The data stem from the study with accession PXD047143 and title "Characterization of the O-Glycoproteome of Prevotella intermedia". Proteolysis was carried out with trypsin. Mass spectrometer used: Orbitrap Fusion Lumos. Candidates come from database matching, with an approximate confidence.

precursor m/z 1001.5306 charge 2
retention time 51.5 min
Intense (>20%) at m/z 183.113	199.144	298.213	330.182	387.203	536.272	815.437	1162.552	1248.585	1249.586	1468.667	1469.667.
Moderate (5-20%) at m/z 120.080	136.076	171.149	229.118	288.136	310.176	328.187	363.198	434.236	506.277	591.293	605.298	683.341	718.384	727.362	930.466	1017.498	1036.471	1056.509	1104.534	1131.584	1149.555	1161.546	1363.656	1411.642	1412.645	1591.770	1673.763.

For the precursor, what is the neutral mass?
It comes to 2001.047 Da, via (m/z − 1.00728) × 2.

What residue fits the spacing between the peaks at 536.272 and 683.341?
Peak-to-peak difference 147.069; matches phenylalanine (F), residue mass 147.068.

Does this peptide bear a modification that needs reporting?
No modification to report.

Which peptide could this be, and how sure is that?
VVVIDLDVISEHFPEYK
Probability: 0.99

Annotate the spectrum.
310.176 [y2], 536.272 [y4], 683.341 [y5], 1036.471 [y8], 1149.555 [y9], 1363.656 [y11], 1591.770 [y13], 199.144 [b2], 298.213 [b3], 171.149 [a2], 328.187 [int(VID)], 120.080 [immonium F], 136.076 [immonium Y]

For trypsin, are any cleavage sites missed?
Zero.